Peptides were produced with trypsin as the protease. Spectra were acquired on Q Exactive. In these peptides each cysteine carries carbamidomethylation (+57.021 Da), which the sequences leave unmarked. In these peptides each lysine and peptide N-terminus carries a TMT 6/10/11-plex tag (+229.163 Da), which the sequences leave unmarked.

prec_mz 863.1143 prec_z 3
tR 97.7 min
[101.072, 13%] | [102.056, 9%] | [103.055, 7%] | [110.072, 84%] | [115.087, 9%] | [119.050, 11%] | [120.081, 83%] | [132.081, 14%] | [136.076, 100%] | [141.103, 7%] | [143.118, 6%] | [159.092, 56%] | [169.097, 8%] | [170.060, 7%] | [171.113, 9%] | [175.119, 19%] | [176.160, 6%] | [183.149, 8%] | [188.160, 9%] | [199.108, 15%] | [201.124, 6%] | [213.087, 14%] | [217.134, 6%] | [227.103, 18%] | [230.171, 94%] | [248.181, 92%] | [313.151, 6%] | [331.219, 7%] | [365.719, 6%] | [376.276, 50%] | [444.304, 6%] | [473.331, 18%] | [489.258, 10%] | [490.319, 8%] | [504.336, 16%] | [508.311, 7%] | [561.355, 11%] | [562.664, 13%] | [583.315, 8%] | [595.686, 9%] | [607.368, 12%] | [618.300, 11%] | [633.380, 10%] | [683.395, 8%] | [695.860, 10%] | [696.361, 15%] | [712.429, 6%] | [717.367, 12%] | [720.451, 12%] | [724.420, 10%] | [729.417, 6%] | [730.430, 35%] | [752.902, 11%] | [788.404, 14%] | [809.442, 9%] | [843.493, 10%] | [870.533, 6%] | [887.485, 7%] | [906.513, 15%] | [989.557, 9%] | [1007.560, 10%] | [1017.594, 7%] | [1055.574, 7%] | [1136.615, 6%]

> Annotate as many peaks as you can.
- 376.276: y1
- 504.336: y3
- 633.380: y4
- 730.430: y5
- 365.719: y5^2+
- 717.367: y11^2+
- 331.219: b1
- 444.304: b2
- 607.368: b3
- 720.451: b4
- 906.513: b6
- 1007.560: b7
- 712.429: y5-H2O
- 989.557: b7-H2O
- 1136.615: b8-H2O
- 313.151: int PTN
- 102.056: imm. E
- 120.081: imm. F
- 136.076: imm. Y
- 230.171: cleaved tag

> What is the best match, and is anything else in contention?
TLYLADTFPTNFEDPEGAK
Confidence: near certain, 99%

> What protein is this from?
Plasma serine protease inhibitor (SERPINA5, Q9N2I2), residues 147 to 165.

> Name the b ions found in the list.
b1, b2, b3, b4, b6 and b7.